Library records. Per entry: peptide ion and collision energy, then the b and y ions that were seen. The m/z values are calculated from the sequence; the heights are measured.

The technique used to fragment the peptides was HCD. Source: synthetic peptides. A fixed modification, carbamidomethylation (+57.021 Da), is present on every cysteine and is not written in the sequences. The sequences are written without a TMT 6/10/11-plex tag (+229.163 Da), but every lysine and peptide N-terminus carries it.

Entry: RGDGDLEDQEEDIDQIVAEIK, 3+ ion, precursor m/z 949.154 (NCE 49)
```
365.688; 1000 <b_5++>
730.368; 570 <b_5+>
376.276; 510 <y_1+>
544.265; 510 <b_8++>
558.320; 260 <b_3+>
1087.522; 260 <b_8+>
489.360; 250 <y_2+>
279.664; 210 <b_3++>
386.271; 160 <b_1+>
486.751; 160 <b_7++>
689.440; 160 <y_4+>
618.402; 110 <y_3+>
972.495; 100 <b_7+>
608.294; 90 <b_9++>
788.508; 90 <y_5+>
422.230; 70 <b_6++>
794.850; 60 <b_12++>
615.341; 50 <b_4+>
672.815; 50 <b_10++>
843.452; 50 <b_6+>
443.293; 40 <b_2+>
737.336; 30 <b_11++>
1215.580; 30 <b_9+>
1344.623; 20 <b_10+>
308.174; 10 <b_4++>
```

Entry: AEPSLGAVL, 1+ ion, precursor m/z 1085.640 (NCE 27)
```
430.250; 1000 <b_2+>
954.546; 990 <b_8+>
855.477; 740 <b_7+>
727.419; 490 <b_5+>
656.398; 410 <y_7+>
784.440; 270 <b_6+>
614.335; 200 <b_4+>
301.207; 120 <b_1+>
785.440; 80 <y_8+>
527.303; 50 <b_3+>
472.313; 20 <y_5+>
```

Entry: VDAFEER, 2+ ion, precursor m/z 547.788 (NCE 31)
```
304.162; 1000 <y_2+>
791.414; 830 <b_5+>
175.119; 530 <y_1+>
444.266; 490 <b_2+>
651.310; 490 <y_5+>
662.371; 330 <b_4+>
920.456; 320 <b_6+>
515.303; 230 <b_3+>
766.337; 150 <y_6+>
329.239; 130 <b_1+>
580.273; 30 <y_4+>
433.204; 10 <y_3+>
```

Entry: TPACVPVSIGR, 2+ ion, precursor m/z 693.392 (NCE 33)
```
331.218; 1000 <b_1+>
1055.567; 740 <y_10+>
758.407; 300 <b_5+>
628.378; 270 <y_6+>
659.338; 150 <b_4+>
175.119; 140 <y_1+>
528.287; 60 <y_10++>
887.477; 60 <y_8+>
432.257; 50 <y_4+>
499.308; 50 <b_3+>
727.446; 50 <y_7+>
958.514; 50 <y_9+>
232.140; 40 <y_2+>
1041.560; 40 <b_8+>
954.528; 30 <b_7+>
345.224; 20 <y_3+>
531.325; 10 <y_5+>
1154.644; 10 <b_9+>
```

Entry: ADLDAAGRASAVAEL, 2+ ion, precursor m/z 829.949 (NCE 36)
```
416.234; 1000 <b_2+>
644.345; 960 <b_4+>
1015.553; 890 <y_11+>
764.402; 690 <b_14++>
664.362; 440 <b_12++>
699.881; 410 <b_13++>
1243.664; 410 <y_13+>
715.382; 400 <b_5+>
786.419; 350 <b_6+>
614.828; 320 <b_11++>
1130.580; 280 <y_12+>
301.207; 270 <b_1+>
500.275; 200 <b_8++>
529.318; 180 <b_3+>
1358.691; 180 <y_14+>
579.309; 120 <b_10++>
843.441; 110 <b_7+>
944.516; 110 <y_10+>
535.793; 70 <b_9++>
873.479; 60 <y_9+>
261.145; 40 <y_2+>
```

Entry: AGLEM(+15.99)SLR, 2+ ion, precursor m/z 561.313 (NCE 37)
```
175.119; 1000 <y_1+>
600.355; 860 <b_4+>
471.313; 430 <b_3+>
301.207; 260 <b_1+>
288.203; 210 <y_2+>
375.235; 170 <y_3+>
834.423; 160 <b_6+>
747.391; 100 <b_5+>
522.270; 80 <y_4+>
821.419; 50 <y_7+>
947.507; 50 <b_7+>
651.313; 20 <y_5+>
```

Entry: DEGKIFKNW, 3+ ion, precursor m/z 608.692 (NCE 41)
```
345.197; 1000 <b_1+>
823.466; 820 <y_4+>
676.398; 810 <y_3+>
474.240; 560 <b_2+>
675.919; 460 <y_7++>
740.440; 460 <y_8++>
444.763; 380 <b_4++>
936.550; 350 <y_5+>
574.839; 340 <b_6++>
501.305; 320 <b_5++>
888.519; 240 <b_4+>
531.261; 190 <b_3+>
647.408; 140 <y_6++>
1001.603; 140 <b_5+>
1148.672; 130 <b_6+>
319.140; 60 <y_2+>
```

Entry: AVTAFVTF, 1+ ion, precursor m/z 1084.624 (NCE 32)
```
719.429; 1000 <b_5+>
572.361; 980 <b_4+>
501.323; 590 <b_3+>
400.276; 560 <b_2+>
301.207; 450 <b_1+>
818.497; 380 <b_6+>
919.545; 90 <b_7+>
267.134; 30 <y_2+>
```

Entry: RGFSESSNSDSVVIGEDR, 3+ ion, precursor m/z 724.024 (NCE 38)
```
648.805; 1000 <b_10++>
688.362; 650 <y_6+>
175.119; 590 <y_1+>
589.294; 580 <y_5+>
692.321; 540 <b_11++>
476.210; 500 <y_4+>
874.463; 370 <y_8+>
290.146; 360 <y_2+>
547.775; 340 <b_8++>
403.722; 250 <b_5++>
741.855; 230 <b_12++>
787.431; 200 <y_7+>
989.490; 160 <y_9+>
591.291; 150 <b_9++>
791.389; 150 <b_13++>
447.238; 130 <b_6++>
1076.522; 120 <y_10+>
490.754; 100 <b_7++>
876.442; 90 <b_15++>
538.765; 70 <y_10++>
806.436; 60 <b_5+>
980.500; 60 <b_7+>
1296.602; 60 <b_10+>
1094.543; 40 <b_8+>
1190.565; 40 <y_11+>
386.271; 30 <b_1+>
419.188; 30 <y_3+>
847.931; 30 <b_14++>
893.468; 30 <b_6+>
998.477; 30 <b_17++>
1277.597; 30 <y_12+>
1383.634; 30 <b_11+>
193.639; 20 <b_1++>
339.200; 20 <b_4++>
```